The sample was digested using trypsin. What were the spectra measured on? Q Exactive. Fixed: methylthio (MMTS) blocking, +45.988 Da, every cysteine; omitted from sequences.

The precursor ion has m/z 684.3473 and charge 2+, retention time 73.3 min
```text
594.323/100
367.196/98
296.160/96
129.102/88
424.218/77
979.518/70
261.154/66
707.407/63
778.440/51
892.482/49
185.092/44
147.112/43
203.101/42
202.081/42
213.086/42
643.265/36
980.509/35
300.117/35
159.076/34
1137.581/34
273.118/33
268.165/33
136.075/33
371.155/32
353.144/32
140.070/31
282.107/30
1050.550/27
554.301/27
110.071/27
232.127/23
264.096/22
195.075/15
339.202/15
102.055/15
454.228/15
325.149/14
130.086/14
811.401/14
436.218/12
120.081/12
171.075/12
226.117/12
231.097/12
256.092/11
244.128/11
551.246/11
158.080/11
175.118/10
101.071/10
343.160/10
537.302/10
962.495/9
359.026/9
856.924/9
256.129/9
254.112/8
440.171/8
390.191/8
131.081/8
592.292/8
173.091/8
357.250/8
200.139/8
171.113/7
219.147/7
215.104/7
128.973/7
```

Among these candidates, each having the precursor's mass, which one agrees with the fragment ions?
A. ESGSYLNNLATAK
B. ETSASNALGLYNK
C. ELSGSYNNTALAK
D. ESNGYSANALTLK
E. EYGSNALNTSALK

B fits best.

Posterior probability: 0.90
Peak labels: {"102.055": "a1", "129.102": "y1-H2O", "130.086": "y1-NH3", "131.081": "int(SA-CO)", "136.075": "Y immonium", "147.112": "y1", "159.076": "int(SA)", "171.113": "int(LG)", "202.081": "int(SN)", "203.101": "a2", "213.086": "b2-H2O", "231.097": "b2", "244.128": "y2-NH3", "261.154": "y2", "273.118": "int(ASN)", "300.117": "b3-H2O", "371.155": "b4-H2O", "424.218": "y3", "537.302": "y4", "594.323": "y5", "643.265": "b7-H2O", "707.407": "y6", "778.440": "y7", "892.482": "y8", "962.495": "y9-NH3", "979.518": "y9", "1050.550": "y10", "1137.581": "y11"}